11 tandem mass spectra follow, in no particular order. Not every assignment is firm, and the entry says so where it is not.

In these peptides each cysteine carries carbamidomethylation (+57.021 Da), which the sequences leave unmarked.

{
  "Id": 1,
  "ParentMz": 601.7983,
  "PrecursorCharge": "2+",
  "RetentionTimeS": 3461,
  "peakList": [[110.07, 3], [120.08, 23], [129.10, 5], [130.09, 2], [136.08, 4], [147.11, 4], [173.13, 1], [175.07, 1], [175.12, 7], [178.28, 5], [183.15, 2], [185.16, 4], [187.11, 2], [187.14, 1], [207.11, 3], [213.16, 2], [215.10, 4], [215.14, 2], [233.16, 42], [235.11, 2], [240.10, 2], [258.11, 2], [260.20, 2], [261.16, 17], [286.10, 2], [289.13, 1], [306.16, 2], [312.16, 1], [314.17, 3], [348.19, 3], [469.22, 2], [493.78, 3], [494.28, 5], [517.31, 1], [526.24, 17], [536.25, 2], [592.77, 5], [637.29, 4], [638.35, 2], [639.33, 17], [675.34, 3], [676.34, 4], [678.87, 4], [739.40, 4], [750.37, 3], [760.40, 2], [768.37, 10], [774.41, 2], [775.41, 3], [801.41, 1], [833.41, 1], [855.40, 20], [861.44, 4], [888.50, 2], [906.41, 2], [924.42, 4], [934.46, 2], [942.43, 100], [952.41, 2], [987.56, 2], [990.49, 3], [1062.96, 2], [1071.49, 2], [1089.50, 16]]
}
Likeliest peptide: LFSSELGYMR, 99%
Error: +1.6 ppm
Protein's organism: Homo sapiens
Precursor neutral mass: 1201.582 Da
Termini: one end was not made by the enzyme
Peak identities:
120.08 → imm(F)
136.08 → imm(Y)
175.07 → int(SS)
175.12 → y1
207.11 → int(FS-CO)
233.16 → a2
235.11 → int(FS)
261.16 → b2
289.13 → y2-NH3
306.16 → y2
348.19 → b3
469.22 → y3
526.24 → y4
536.25 → y9-H2O²⁺
639.33 → y5
768.37 → y6
855.40 → y7
924.42 → y8-H2O
942.43 → y8
1071.49 → y9-H2O
1089.50 → y9

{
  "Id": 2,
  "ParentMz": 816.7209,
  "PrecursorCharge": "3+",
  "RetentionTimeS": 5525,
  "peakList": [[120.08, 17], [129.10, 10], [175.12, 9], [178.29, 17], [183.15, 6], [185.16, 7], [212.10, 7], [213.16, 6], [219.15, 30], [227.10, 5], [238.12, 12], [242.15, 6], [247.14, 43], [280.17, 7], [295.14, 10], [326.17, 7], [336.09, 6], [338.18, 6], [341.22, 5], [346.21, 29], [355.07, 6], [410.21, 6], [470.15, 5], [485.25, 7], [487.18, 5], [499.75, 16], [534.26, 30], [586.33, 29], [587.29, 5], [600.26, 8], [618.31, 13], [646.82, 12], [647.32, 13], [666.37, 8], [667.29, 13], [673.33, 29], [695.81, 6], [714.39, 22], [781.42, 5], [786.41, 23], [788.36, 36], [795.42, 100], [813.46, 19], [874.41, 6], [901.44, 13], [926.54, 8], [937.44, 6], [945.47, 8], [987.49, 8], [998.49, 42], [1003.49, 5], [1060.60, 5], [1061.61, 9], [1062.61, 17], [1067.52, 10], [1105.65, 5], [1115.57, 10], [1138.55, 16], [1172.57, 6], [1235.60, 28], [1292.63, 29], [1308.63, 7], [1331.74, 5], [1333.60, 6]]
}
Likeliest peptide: FVVIQNEDLGPAS(ph)PLDSTFYR, 99%
Error: -0.1 ppm
Protein's organism: Homo sapiens
Precursor neutral mass: 2447.141 Da
Peak identities:
120.08 → imm(F)
175.12 → y1
185.16 → int(VI-CO)
213.16 → int(VI)
219.15 → a2
242.15 → int(IQ)
247.14 → b2
326.17 → int(PLD)
336.09 → int(PAS(ph))
338.18 → y2
341.22 → int(VIQ)
346.21 → b3
485.25 → y3
487.18 → int(QNED)
499.75 → y8²⁺
534.26 → y9-H3PO4²⁺
618.31 → y11-H3PO4²⁺
646.82 → y12-H3PO4²⁺
647.32 → y12-H3PO4²⁺+i
667.29 → y11²⁺
673.33 → y5
695.81 → y12²⁺
788.36 → y6
901.44 → y7
945.47 → b8
998.49 → y8
1067.52 → y9-H3PO4
1115.57 → b10
1138.55 → y10-H3PO4
1235.60 → y11-H3PO4
1292.63 → y12-H3PO4

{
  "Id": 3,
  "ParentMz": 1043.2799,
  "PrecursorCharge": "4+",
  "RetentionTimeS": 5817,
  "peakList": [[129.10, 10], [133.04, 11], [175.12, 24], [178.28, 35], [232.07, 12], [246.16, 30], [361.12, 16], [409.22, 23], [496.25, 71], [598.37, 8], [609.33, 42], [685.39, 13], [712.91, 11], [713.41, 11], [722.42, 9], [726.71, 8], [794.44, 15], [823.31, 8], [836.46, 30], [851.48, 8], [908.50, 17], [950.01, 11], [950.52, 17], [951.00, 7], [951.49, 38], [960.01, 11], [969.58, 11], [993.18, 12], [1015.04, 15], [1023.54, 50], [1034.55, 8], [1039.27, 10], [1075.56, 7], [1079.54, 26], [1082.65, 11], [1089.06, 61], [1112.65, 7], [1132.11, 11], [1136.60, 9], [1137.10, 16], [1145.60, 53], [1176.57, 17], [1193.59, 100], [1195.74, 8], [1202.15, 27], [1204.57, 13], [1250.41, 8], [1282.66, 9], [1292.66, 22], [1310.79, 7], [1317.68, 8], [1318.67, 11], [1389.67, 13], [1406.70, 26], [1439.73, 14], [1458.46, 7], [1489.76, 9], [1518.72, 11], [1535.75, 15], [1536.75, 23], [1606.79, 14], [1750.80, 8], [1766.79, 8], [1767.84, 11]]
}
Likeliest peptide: KQSLLDKGVIINDYIDTEMLLCAENVNQDNLLSYAR picked at isotope +1, 99%
Protein's organism: Homo sapiens
Precursor neutral mass: 4169.090 Da (M+1 peak)
Peak identities:
133.04 → imm(C(cam))
175.12 → y1
232.07 → int(CA)
246.16 → y2
361.12 → int(CAE)
409.22 → y3
496.25 → y4
598.37 → b11²⁺
609.33 → y5
685.39 → b6
712.91 → b13²⁺
713.41 → b13²⁺+i
722.42 → y6
794.44 → b14²⁺
836.46 → y7
908.50 → b16²⁺
950.01 → b17-H2O²⁺
950.52 → b17-H2O²⁺+i
951.49 → y8
969.58 → b9
1015.04 → b18-NH3²⁺
1023.54 → b18²⁺
1079.54 → y9
1082.65 → b10
1089.06 → b19²⁺
1136.60 → b20-H2O²⁺
1137.10 → b20-NH3²⁺
1145.60 → b20²⁺
1176.57 → y10-NH3
1193.59 → y10
1195.74 → b11
1202.15 → b21²⁺
1292.66 → y11
1317.68 → b23²⁺
1389.67 → y12-NH3
1406.70 → y12
1518.72 → y13-NH3
1535.75 → y13
1536.75 → y13+i
1606.79 → y14

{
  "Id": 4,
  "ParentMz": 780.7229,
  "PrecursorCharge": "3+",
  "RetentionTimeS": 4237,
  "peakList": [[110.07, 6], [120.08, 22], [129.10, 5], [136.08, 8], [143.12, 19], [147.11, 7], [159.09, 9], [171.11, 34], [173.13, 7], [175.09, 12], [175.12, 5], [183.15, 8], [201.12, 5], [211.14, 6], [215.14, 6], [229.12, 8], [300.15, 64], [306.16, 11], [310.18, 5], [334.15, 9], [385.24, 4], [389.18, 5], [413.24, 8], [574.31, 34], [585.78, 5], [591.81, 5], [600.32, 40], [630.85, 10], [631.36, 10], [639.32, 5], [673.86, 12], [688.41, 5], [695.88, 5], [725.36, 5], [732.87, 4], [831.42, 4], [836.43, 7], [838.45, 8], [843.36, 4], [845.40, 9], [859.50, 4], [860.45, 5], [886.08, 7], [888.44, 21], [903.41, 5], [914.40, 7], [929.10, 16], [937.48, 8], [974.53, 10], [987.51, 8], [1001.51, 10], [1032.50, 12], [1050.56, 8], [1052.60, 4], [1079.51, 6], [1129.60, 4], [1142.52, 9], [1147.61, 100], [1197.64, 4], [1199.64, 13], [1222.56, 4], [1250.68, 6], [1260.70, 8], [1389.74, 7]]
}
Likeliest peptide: EPGSQACLAIDPLVGEEGGAAVAK picked at isotope +1, 90%
Protein's organism: Homo sapiens
Precursor neutral mass: 2339.147 Da (M+1 peak)
Peak identities:
129.10 → y1-H2O
147.11 → y1
201.12 → y2-NH3
831.42 → y9
843.36 → b8
888.44 → y10
914.40 → b9
987.51 → y11
1142.52 → b11
1197.64 → y13
1222.56 → b12-NH3

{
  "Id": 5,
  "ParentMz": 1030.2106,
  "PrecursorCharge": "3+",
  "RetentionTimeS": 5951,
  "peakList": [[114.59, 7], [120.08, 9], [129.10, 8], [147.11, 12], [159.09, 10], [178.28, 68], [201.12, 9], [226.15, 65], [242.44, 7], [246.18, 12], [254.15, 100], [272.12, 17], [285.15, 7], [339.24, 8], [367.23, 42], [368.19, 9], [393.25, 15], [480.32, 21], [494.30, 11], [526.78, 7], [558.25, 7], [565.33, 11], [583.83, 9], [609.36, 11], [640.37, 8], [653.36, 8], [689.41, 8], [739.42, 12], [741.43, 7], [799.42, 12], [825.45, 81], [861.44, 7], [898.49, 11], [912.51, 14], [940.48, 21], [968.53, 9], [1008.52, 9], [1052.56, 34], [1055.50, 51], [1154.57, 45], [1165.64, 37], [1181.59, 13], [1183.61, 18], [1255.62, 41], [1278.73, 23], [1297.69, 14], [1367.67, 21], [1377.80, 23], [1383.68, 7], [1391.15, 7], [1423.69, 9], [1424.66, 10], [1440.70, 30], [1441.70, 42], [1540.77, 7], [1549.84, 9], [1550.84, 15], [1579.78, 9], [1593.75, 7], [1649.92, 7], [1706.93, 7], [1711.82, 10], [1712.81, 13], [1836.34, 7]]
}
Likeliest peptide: (+26)-NIILEEGKEILVGDVGQTVDDPYATFVK, 90%
Error: +2.7 ppm
Protein's organism: Homo sapiens
Precursor neutral mass: 3087.610 Da
Peak identities:
120.08 → imm(F)
129.10 → y1-H2O
147.11 → y1
201.12 → int(TV)
226.15 → a2
246.18 → y2
254.15 → b2
272.12 → int(VGD)
285.15 → int(VGQ)
339.24 → a3
367.23 → b3
393.25 → y3
480.32 → b4
494.30 → y4
526.78 → b9²⁺
565.33 → y5
609.36 → b5
689.41 → b12²⁺
825.45 → y7
940.48 → y8
1052.56 → b9
1055.50 → y9
1154.57 → y10
1165.64 → b10
1255.62 → y11
1278.73 → b11
1377.80 → b12
1383.68 → y12
1440.70 → y13
1441.70 → y13+i
1549.84 → b14
1550.84 → b14+i
1711.82 → y16
1712.81 → y16+i

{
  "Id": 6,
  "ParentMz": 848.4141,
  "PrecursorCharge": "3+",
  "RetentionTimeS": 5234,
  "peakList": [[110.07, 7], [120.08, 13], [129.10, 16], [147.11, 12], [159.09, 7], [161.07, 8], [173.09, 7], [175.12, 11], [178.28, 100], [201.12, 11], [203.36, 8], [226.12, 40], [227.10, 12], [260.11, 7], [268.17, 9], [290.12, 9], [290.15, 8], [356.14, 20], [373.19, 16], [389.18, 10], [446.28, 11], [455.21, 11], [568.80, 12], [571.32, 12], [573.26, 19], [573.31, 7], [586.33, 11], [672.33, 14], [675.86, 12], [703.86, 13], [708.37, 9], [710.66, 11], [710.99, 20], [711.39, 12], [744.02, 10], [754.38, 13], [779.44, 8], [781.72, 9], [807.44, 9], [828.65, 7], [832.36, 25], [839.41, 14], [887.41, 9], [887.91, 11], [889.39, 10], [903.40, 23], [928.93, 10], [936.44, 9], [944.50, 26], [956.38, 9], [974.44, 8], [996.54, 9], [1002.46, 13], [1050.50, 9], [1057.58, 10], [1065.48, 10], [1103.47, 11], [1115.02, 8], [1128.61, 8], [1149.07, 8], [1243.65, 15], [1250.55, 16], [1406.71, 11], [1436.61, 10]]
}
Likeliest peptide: APLSTLN(deam)GEISALTAEAACVPADDR, 85%
Error: -0.6 ppm
Protein's organism: Homo sapiens
Precursor neutral mass: 2542.220 Da
Peak identities:
175.12 → y1
290.15 → y2
573.26 → y5
672.33 → y6
832.36 → y7
903.40 → y8
974.44 → y9
1103.47 → y10

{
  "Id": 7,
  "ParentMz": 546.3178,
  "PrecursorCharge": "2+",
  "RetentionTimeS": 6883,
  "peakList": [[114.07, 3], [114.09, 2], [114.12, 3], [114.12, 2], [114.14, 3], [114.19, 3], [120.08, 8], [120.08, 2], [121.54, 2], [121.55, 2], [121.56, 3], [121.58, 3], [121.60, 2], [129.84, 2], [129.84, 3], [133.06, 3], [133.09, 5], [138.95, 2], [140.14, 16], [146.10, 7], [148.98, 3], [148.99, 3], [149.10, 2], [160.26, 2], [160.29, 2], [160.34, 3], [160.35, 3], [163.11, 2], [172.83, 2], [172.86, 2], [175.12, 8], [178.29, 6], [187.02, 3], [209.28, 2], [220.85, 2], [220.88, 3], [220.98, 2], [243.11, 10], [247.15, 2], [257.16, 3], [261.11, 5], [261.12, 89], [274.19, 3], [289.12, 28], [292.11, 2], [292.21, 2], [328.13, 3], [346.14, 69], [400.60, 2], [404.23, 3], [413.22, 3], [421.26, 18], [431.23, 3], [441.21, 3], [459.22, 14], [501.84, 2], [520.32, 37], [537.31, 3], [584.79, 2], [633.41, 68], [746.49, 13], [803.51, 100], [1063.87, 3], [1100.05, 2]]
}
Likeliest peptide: (+26)-DFGLLVFVR, 85%
Error: +3.2 ppm
Protein's organism: Homo sapiens
Precursor neutral mass: 1090.621 Da
Peak identities:
120.08 → imm(F)
175.12 → y1
247.15 → int(VF)
257.16 → y2-NH3
261.12 → a2
274.19 → y2
289.12 → b2
328.13 → b3-H2O
346.14 → b3
404.23 → y3-NH3
421.26 → y3
431.23 → a4
441.21 → b4-H2O
459.22 → b4
520.32 → y4
537.31 → parent-H2O²⁺
633.41 → y5
746.49 → y6
803.51 → y7

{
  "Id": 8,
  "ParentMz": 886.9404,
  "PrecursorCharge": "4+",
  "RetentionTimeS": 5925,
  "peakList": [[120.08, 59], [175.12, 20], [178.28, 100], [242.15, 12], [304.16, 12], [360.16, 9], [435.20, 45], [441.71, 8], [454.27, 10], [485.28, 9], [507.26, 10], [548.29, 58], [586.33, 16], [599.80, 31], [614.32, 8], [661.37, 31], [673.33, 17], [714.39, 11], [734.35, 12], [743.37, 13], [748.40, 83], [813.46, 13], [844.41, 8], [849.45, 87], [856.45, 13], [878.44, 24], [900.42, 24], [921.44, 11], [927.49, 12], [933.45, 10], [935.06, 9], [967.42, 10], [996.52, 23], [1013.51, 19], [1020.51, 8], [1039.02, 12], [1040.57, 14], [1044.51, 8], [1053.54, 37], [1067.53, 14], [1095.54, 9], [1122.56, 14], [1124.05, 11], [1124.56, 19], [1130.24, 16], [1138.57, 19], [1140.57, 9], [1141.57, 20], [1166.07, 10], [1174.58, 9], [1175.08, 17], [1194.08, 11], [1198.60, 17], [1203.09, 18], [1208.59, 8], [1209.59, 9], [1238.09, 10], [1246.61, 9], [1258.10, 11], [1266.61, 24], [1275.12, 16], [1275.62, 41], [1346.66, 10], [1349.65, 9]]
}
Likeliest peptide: (+26)-KLADQCTGLQGFLVFHSFGGGTGSGFTSLLMER, 80%
Precursor neutral mass: 3543.732 Da
Peak identities:
120.08 → imm(F)
175.12 → y1
242.15 → int(LQ)
304.16 → y2
435.20 → y3
441.71 → b8-H2O²⁺
454.27 → b4
507.26 → b9²⁺
548.29 → y4
599.80 → b11²⁺
661.37 → y5
673.33 → b12²⁺
748.40 → y6
849.45 → y7
900.42 → b8
996.52 → y8
1013.51 → b9
1053.54 → y9
1095.54 → b20²⁺
1122.56 → y10-H2O
1124.05 → b21²⁺
1124.56 → b21²⁺+i
1140.57 → y10
1141.57 → b10
1166.07 → b22-NH3²⁺
1174.58 → b22²⁺
1175.08 → b22²⁺+i
1194.08 → b23-H2O²⁺
1198.60 → b11
1203.09 → b23²⁺
1238.09 → b24-NH3²⁺
1246.61 → b24²⁺
1258.10 → y24-NH3²⁺
1266.61 → y24²⁺
1275.12 → b25²⁺
1275.62 → b25²⁺+i

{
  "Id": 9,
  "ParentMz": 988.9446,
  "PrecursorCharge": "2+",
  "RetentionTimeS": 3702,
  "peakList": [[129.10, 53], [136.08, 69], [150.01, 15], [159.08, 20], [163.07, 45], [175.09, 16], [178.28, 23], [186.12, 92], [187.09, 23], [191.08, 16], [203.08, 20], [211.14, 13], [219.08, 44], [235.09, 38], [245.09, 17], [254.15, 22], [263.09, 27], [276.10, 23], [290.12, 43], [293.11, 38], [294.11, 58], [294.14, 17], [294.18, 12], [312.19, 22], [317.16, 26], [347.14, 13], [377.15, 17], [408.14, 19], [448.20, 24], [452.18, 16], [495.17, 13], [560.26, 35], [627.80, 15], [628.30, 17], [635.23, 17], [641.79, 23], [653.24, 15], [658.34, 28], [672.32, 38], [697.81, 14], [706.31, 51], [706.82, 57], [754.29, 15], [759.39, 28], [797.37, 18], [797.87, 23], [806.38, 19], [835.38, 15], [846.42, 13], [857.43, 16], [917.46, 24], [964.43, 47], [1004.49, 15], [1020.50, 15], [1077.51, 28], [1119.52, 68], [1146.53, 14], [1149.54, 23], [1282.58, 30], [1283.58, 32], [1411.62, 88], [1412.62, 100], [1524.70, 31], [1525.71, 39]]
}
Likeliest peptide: MMGKPLTSASDYEISAMSG picked at isotope +1, 99%
Protein's organism: Homo sapiens
Precursor neutral mass: 1975.875 Da (M+1 peak)
Peak identities:
136.08 → imm(Y)
159.08 → int(SA)
163.07 → y2
175.09 → int(AM-CO)
186.12 → int(GK)
191.08 → int(MS-CO)
203.08 → int(AM)
211.14 → int(PL)
219.08 → int(MS)
235.09 → a2
263.09 → b2
276.10 → y3-H2O
290.12 → int(SAM)
293.11 → int(YE)
294.11 → y3
294.18 → int(PLT-H2O)
312.19 → int(PLT)
317.16 → int(MGK)
347.14 → y4-H2O
377.15 → int(SAMS)
408.14 → int(DYE)
448.20 → b4
452.18 → y5
495.17 → int(SDYE)
560.26 → b11²⁺
641.79 → b12²⁺
658.34 → b6
706.31 → b13²⁺
706.82 → b13²⁺+i
759.39 → b7
797.37 → b15-H2O²⁺
797.87 → b15-H2O²⁺+i
806.38 → b15²⁺
846.42 → b8
917.46 → b9
1004.49 → b10
1119.52 → b11
1282.58 → b12
1283.58 → b12+i
1411.62 → b13
1412.62 → b13+i
1524.70 → b14
1525.71 → b14+i

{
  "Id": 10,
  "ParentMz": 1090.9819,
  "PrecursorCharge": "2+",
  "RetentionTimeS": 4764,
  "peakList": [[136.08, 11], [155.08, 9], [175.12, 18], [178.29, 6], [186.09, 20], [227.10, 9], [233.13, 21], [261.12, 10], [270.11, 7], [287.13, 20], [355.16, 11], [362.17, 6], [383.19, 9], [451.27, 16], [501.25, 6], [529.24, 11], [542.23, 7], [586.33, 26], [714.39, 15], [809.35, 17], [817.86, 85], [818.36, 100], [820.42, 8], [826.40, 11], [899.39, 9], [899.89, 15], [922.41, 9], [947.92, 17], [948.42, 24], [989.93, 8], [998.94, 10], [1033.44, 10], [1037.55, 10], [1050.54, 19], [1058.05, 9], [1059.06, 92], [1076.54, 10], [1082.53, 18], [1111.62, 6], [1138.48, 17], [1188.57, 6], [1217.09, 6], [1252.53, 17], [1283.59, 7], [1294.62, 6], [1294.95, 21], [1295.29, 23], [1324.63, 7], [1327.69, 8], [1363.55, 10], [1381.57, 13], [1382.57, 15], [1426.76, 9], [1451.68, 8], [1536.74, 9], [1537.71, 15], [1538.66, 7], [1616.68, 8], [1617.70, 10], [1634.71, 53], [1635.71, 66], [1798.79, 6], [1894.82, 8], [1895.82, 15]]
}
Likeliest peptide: GQTPYPGVENSEIY(ph)DYLR, 95%
Error: +1.3 ppm
Protein's organism: Homo sapiens
Precursor neutral mass: 2179.949 Da
Peak identities:
136.08 → imm(Y)
175.12 → y1
186.09 → b2
270.11 → b3-NH3
287.13 → b3
362.17 → int(TPY)
383.19 → int(PGVE)
451.27 → y3
529.24 → b5-H2O
809.35 → y13-NH3²⁺
817.86 → y13²⁺
818.36 → y13²⁺+i
899.39 → y14²⁺
899.89 → y14²⁺+i
922.41 → y6
947.92 → y15²⁺
948.42 → y15²⁺+i
989.93 → y16-NH3²⁺
1033.44 → y7-H2O
1138.48 → y8
1252.53 → y9
1363.55 → y10-H2O
1381.57 → y10
1382.57 → y10+i
1634.71 → y13
1635.71 → y13+i
1894.82 → y15
1895.82 → y15+i

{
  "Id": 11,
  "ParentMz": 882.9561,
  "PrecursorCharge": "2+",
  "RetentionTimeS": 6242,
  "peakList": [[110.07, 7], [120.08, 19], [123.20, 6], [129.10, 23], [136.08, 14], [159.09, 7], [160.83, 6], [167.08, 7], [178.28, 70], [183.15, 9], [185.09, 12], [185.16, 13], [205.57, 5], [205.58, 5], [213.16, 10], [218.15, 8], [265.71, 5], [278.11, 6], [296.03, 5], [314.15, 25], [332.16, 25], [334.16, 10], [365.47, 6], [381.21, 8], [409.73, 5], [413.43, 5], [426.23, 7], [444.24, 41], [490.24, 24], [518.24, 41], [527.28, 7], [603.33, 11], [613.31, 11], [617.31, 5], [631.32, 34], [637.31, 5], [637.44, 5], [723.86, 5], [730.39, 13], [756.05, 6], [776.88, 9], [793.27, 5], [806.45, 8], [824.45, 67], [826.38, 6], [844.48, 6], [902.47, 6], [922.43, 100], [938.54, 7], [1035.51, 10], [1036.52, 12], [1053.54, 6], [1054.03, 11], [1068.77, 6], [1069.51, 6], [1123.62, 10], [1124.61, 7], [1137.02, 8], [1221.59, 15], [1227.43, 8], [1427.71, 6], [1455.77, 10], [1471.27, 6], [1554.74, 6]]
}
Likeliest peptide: VLPSFWIPSLT(ph)PEAK, 75% / VLPSFWIPS(ph)LTPEAK, 10%
The site of the modification is ambiguous.
Protein's organism: Homo sapiens
Precursor neutral mass: 1763.898 Da
Peak identities, assuming the first:
120.08 → imm(F)
129.10 → y1-H2O
159.09 → imm(W)
185.16 → a2
213.16 → b2
218.15 → y2
314.15 → int(PSF-H2O)
332.16 → int(PSF)
426.23 → y4-H2O
444.24 → y4
518.24 → int(PSFW)
527.28 → y5-H3PO4
631.32 → int(PSFWI)
730.39 → b6
776.88 → y13²⁺
824.45 → y8-H3PO4
922.43 → y8
1035.51 → y9
1036.52 → y9+i
1123.62 → y10-H3PO4
1221.59 → y10

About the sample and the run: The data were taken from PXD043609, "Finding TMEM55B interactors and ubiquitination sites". This one is from Homo sapiens. Protein cleavage by trypsin. The fragmentation method was HCD, and the measurements were made on Orbitrap Fusion Lumos.